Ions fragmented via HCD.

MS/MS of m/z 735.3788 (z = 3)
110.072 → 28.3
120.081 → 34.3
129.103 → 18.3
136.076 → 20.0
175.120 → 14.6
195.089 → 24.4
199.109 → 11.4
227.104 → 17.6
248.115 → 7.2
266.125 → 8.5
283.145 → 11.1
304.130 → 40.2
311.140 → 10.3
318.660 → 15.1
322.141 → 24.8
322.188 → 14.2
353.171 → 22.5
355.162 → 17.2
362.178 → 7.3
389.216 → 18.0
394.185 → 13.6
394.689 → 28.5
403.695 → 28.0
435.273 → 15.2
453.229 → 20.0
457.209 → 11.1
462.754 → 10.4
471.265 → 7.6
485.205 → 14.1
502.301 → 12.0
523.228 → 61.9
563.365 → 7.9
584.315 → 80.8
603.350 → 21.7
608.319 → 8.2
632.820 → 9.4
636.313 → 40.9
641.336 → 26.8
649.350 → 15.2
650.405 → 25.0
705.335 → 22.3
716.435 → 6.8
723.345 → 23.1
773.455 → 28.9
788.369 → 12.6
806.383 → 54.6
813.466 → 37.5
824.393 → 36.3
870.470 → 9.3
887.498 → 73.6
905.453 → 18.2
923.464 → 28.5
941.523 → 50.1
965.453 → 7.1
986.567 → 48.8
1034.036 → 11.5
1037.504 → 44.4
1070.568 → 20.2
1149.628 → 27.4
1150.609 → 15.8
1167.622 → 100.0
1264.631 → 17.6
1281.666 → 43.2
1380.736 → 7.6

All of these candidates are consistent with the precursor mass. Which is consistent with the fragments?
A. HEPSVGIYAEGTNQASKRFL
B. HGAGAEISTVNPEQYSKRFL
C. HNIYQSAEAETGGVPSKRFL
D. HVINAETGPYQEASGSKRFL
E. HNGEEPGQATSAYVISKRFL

B, that is, HGAGAEISTVNPEQYSKRFL. b and y ion matches: 4 for A, 24 for B, 4 for C, 4 for D and 4 for E.

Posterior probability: 99%
Peaks accounted for: 110.072 immonium H, 120.081 immonium F, 136.076 immonium Y, 195.089 b2, 199.109 internal-PE-CO, 227.104 internal-PE, 248.115 b3-H2O, 266.125 b3, 318.660 b7^2, 353.171 b8-H2O^2, 355.162 internal-PEQ, 362.178 b8^2, 394.185 b5, 403.695 b9-H2O^2, 435.273 y3, 453.229 b10-H2O^2, 462.754 y7-NH3^2, 471.265 y7^2, 523.228 b6, 563.365 y4, 584.315 y9^2, 608.319 a7, 632.820 y10-NH3^2, 636.313 b7, 641.336 y10^2, 650.405 y5, 705.335 b8-H2O, 723.345 b8, 806.383 b9-H2O, 813.466 y6, 824.393 b9, 905.453 b10-H2O, 923.464 b10, 941.523 y7, 1034.036 y19^2, 1037.504 b11, 1070.568 y8, 1167.622 y9, 1264.631 y10-NH3, 1281.666 y10, 1380.736 y11